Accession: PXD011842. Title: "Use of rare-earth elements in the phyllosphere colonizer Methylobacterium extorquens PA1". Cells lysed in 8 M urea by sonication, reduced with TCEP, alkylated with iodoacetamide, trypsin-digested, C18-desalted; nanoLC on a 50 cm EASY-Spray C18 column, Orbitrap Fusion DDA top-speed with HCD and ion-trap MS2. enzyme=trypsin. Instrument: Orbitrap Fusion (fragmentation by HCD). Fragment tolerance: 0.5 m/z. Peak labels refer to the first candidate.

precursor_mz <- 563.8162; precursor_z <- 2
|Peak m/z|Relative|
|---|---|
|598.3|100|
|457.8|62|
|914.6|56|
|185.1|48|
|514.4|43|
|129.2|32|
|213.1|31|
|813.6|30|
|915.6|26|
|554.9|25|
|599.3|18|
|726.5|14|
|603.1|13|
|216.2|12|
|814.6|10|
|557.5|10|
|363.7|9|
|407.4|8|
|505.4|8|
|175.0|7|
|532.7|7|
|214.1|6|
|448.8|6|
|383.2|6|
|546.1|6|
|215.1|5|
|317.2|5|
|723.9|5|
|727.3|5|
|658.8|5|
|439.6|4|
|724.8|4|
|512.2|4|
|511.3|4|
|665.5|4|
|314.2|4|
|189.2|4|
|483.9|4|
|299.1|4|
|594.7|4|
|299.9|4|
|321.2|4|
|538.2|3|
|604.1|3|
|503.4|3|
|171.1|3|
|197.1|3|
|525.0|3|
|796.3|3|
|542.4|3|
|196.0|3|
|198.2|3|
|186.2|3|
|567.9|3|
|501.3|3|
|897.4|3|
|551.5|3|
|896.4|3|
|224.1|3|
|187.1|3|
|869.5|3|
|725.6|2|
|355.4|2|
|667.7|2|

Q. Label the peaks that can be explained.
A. y1 +R at 175.0; y3 +YY at 501.3; y4 +P at 598.3; y5 +K at 726.5; y5(2+) at 363.7; y6 +S at 813.6; y6(2+) at 407.4; y7 +T at 914.6; y7(2+) at 457.8; y8(2+) +L at 514.4; b2 +VL at 213.1; b3 +T at 314.2; y2-17 at 321.2; y7-18 at 896.4; y7-17 at 897.4; y8-18(2+) at 505.4; b4-18 at 383.2; b5-18 at 511.3; b5-17 at 512.2; a2 at 185.1; p-18(2+) at 554.9; y4 iso1 at 599.3; y5 iso1 at 727.3; y6 iso1 at 814.6; y7 iso1 at 915.6

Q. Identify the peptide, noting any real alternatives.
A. VLTSKPYYR
Match confidence: confident

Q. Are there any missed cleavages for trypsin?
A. Missed cleavages: none.